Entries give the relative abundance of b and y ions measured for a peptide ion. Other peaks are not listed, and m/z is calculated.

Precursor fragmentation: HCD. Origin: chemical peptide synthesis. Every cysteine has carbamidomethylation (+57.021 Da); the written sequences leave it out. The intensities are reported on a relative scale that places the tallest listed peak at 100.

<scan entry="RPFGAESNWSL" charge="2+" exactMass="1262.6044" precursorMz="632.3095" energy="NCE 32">
<mz_values>132.102 219.134 254.161 329.669 373.185 401.230 405.213 430.206 458.251 523.246 529.288 566.762 658.331 745.363 859.406 1045.485 1132.517</mz_values>
<intensity_values>12 32 6 1 2 3 2 3 1 9 6 5 14 12 100 28 7</intensity_values>
<annotation>"y1" "y2" "b2" "b6 2+" "b7 2+" "b3" "y3" "b8 2+" "b4" "b9 2+" "b5" "b10 2+" "b6" "b7" "b8" "b9" "b10"</annotation>
</scan>

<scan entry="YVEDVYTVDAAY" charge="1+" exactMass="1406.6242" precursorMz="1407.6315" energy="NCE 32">
<mz_values>182.081 253.118 263.139 392.182 507.209 606.277 769.340 870.388 1084.483</mz_values>
<intensity_values>3 2 54 16 100 36 7 7 1</intensity_values>
<annotation>"y1" "y2" "b2" "b3" "b4" "b5" "b6" "b7" "b9"</annotation>
</scan>

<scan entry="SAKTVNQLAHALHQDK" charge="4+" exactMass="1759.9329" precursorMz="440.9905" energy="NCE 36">
<mz_values>147.113 159.076 214.119 262.140 264.132 287.171 301.169 356.193 388.219 390.198 424.722 460.241 487.287 516.783 527.257 601.330 637.834 640.341 711.378 729.389 737.892 848.437 919.474 1032.558</mz_values>
<intensity_values>46 40 4 43 9 22 12 17 43 37 78 43 26 21 66 15 3 50 100 19 3 30 24 5</intensity_values>
<annotation>"y1" "b2" "y5 3+" "y2" "y4 2+" "b3" "b6 2+" "y6 2+" "b4" "y3" "y7 2+" "y8 2+" "b5" "y9 2+" "y4" "b6" "y11 2+" "y5" "y6" "b7" "y13 2+" "y7" "y8" "y9"</annotation>
</scan>

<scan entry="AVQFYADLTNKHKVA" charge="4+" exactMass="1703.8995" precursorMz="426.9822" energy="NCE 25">
<mz_values>171.113 189.123 227.642 299.171 304.187 317.218 342.529 348.711 366.208 399.235 420.563 446.240 454.277 455.777 469.586 506.268 512.272 513.291 548.809 582.372 609.303 630.341 696.415 703.875 797.463 910.547</mz_values>
<intensity_values>19 9 1 51 2 6 5 1 7 23 11 31 9 35 5 44 4 80 100 3 11 28 4 8 5 1</intensity_values>
<annotation>"b2" "y2" "y4 2+" "b3" "y8 3+" "y3" "y9 3+" "y6 2+" "y10 3+" "y7 2+" "y11 3+" "b4" "y4" "y8 2+" "y12 3+" "b13 3+" "y13 3+" "y9 2+" "y10 2+" "y5" "b5" "y11 2+" "y6" "y12 2+" "y7" "y8"</annotation>
</scan>

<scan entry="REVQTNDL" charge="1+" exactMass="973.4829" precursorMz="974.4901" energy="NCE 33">
<mz_values>286.151 385.219 513.278 728.369 843.396</mz_values>
<intensity_values>9 4 6 9 100</intensity_values>
<annotation>"b2" "b3" "b4" "b6" "b7"</annotation>
</scan>

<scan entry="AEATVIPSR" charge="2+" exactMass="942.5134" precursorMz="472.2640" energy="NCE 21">
<mz_values>175.119 201.087 262.151 272.124 286.182 336.706 359.204 372.224 373.172 436.745 472.288 571.356 585.324 672.404 743.441</mz_values>
<intensity_values>2 77 1 28 2 2 56 12 19 2 100 50 7 44 85</intensity_values>
<annotation>"y1" "b2" "y2" "b3" "y5 2+" "y6 2+" "y3" "y7 2+" "b4" "y8 2+" "y4" "y5" "b6" "y6" "y7"</annotation>
</scan>

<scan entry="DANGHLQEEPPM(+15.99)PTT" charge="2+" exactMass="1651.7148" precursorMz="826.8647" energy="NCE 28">
<mz_values>120.066 221.113 318.166 465.201 495.195 497.715 546.241 562.254 594.768 608.279 659.307 668.285 736.337 767.336 865.380 994.422 1091.475 1188.528 1335.563</mz_values>
<intensity_values>1 7 96 3 9 2 11 7 9 14 71 8 13 3 20 100 7 2 34</intensity_values>
<annotation>"y1" "y2" "y3" "y4" "b5" "b9 2+" "b10 2+" "y5" "b11 2+" "b6" "y6" "b12 2+" "b7" "b14 2+" "b8" "b9" "b10" "b11" "b12"</annotation>
</scan>

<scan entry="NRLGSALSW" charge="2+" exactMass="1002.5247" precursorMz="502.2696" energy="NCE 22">
<mz_values>205.097 271.151 292.129 300.167 356.709 384.235 400.225 405.213 441.257 476.250 528.289 563.282 599.326 712.410 733.388 799.442</mz_values>
<intensity_values>86 4 96 1 4 3 11 4 2 1 3 1 19 100 3 92</intensity_values>
<annotation>"y1" "b2" "y2" "b6 2+" "b7 2+" "b3" "b8 2+" "y3" "b4" "y4" "b5" "y5" "b6" "b7" "y7" "b8"</annotation>
</scan>

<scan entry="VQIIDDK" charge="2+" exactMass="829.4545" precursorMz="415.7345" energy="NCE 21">
<mz_values>147.113 228.134 262.140 341.218 366.200 377.167 490.251 603.335 731.393</mz_values>
<intensity_values>10 56 18 10 8 8 20 100 15</intensity_values>
<annotation>"y1" "b2" "y2" "b3" "y6 2+" "y3" "y4" "y5" "y6"</annotation>
</scan>